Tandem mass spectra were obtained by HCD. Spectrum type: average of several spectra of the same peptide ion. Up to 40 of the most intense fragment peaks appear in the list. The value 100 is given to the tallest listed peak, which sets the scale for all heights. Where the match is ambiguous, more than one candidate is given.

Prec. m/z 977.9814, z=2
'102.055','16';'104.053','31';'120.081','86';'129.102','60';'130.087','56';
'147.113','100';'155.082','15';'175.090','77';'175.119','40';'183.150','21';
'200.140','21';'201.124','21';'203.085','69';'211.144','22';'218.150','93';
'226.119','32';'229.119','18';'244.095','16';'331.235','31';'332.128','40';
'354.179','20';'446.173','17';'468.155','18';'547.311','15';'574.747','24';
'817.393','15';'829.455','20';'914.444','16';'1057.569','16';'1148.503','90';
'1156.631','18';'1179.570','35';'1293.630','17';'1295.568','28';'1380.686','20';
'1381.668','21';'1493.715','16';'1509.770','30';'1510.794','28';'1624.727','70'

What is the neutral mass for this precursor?
First m/z − 1.00728, then × 2: 1953.948 Da.

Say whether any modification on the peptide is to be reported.
Yes, the following: a sodium ion in place of a proton on D10.

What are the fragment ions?
102.055  imm. E
104.053  imm. M
120.081  imm. F
129.102  y1-H2O
130.087  y1-NH3
147.113  y1
175.090  a2
200.140  y2-H2O
201.124  y2-NH3
203.085  b2
218.150  y2
226.119  internal-PQ
229.119  internal-DL
244.095  internal-EN
331.235  y3
332.128  b3
354.179  internal-PQQ
446.173  b4
547.311  y5
1057.569  y9
1148.503  b10
1156.631  y10
1295.568  b11
1509.770  y13
1510.794  y13 isotope
1624.727  b14

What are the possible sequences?
- MAENPQQVLDFLTDLAK plus a sodium ion in place of a proton (+21.982 Da), site not determined: 99%

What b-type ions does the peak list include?
b2, b3, b4, b10, b11 and b14.

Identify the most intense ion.
m/z 147.113 is y1: the last residue (K), charge 1+.

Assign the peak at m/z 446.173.
That's b4 at m/z 446.173, in other words the first 4 residues (MAEN), charge 1+.